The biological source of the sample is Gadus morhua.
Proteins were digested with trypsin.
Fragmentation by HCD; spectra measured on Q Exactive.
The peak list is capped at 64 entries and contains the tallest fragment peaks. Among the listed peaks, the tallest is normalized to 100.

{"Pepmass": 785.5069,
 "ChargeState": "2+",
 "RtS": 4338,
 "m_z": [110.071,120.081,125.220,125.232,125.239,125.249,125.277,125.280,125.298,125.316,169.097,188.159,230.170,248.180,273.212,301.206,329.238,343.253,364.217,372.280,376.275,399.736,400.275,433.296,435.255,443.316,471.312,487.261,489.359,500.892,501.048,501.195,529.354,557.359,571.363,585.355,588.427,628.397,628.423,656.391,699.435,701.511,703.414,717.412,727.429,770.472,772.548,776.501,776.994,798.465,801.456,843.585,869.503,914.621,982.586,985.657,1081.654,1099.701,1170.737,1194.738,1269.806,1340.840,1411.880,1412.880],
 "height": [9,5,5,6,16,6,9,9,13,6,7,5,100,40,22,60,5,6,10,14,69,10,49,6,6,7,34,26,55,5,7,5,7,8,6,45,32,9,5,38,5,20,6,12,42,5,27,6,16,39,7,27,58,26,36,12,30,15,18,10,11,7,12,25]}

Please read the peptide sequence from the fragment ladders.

Precursor record: m/z 785.5069 | charge 2+ | neutral mass 1568.999 Da.

Start at 19.018 (water plus a proton) and follow the y series from the C-terminus:
y1 376.275: +357.257 = K(+229.16)
y2 489.359: +113.084 = L/I
y3 588.427: +99.068 = V
y4 701.511: +113.084 = L/I
y5 772.548: +71.037 = A
y6 843.585: +71.037 = A
y7 914.621: +71.036 = A
y8 985.657: +71.036 = A
y9 1099.701: +114.044 = N
y10 1170.737: +71.036 = A
y11 1269.806: +99.069 = V
From the last y ion up to MH+: 300.20 = A with the terminal +229.16

b series | from N-terminus | start H+ (1.007):
b1 301.206: +300.199 = A with the terminal +229.16
b2 400.275: +99.069 = V
b3 471.312: +71.037 = A
b4 585.355: +114.043 = N
b5 656.391: +71.036 = A
b6 727.429: +71.038 = A
b7 798.465: +71.036 = A
b8 869.503: +71.038 = A
b9 982.586: +113.083 = L/I
b10 1081.654: +99.068 = V
b11 1194.738: +113.084 = L/I
Last b ion to whole peptide (MH+, less water): 357.26 = K(+229.16)

We match the spectrum to (tmt)-AVANAAAALVLK(tmt), calculated mass 1569.002 Da. The ladders do not distinguish L from I.

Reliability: high
Ions assigned:
y1: 376.28
y2: 489.36
y3: 588.43
y4: 701.51
y5: 772.55
y6: 843.59
y7: 914.62
y8: 985.66
y9: 1099.70
y10: 1170.74
y11: 1269.81
b1: 301.21
b2: 400.28
b3: 471.31
b4: 585.36
b5: 656.39
b6: 727.43
b7: 798.47
b8: 869.50
b9: 982.59
b10: 1081.65
b11: 1194.74
a1: 273.21
a2: 372.28
a3: 443.32
a4: 557.36
a5: 628.40
a6: 699.44
a7: 770.47
precursor-H2O²⁺: 776.50
precursor-NH3²⁺: 776.99
tag ion: 230.17